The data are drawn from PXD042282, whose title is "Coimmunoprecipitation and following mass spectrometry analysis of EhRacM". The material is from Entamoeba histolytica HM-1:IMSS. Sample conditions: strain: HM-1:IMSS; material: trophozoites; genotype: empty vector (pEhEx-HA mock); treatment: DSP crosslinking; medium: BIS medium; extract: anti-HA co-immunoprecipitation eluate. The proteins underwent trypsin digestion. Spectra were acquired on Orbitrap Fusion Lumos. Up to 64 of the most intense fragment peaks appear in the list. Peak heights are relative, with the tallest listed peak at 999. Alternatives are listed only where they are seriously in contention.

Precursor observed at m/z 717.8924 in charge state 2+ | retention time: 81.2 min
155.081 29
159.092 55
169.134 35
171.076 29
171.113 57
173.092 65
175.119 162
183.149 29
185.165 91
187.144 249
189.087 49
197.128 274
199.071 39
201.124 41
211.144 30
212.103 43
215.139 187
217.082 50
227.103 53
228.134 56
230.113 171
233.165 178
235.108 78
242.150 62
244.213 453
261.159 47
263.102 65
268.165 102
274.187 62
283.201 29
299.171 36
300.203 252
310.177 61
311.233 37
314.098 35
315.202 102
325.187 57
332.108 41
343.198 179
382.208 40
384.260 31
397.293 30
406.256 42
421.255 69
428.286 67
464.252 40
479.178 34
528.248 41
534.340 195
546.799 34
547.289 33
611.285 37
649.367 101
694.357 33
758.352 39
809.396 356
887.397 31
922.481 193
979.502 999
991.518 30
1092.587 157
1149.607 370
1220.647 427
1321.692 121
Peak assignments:
175.12	y1 +R
274.19	y2 +V
421.26	y3 +F
534.34	y4 +L
649.37	y5 +D
809.40	y6 +C[+57.0215]
922.48	y7 +L
979.50	y8 +G
1092.59	y9 +L
546.80	y9++
1149.61	y10 +G
1220.65	y11 +A
1321.69	y12 +T
215.14	b2 +IT
343.20	b4 +AG
197.13	b2-H2O
268.17	b3-H2O
325.19	b4-H2O
187.14	a2
315.20	a4
155.08	int. TA-H2O
171.11	int. GL
173.09	int. TA
212.10	int. TAG-H2O
228.13	int. GLG
230.11	int. TAG
233.17	int. LF-CO
242.15	int. AGL
261.16	int. LF
299.17	int. AGLG
Match: ITAGLGLC[+57.0215]DLFVR (almost certain, 99%)
Precursor mass error: +0.1 ppm
Matched intensity: 71%
Residues the ladder does not order: none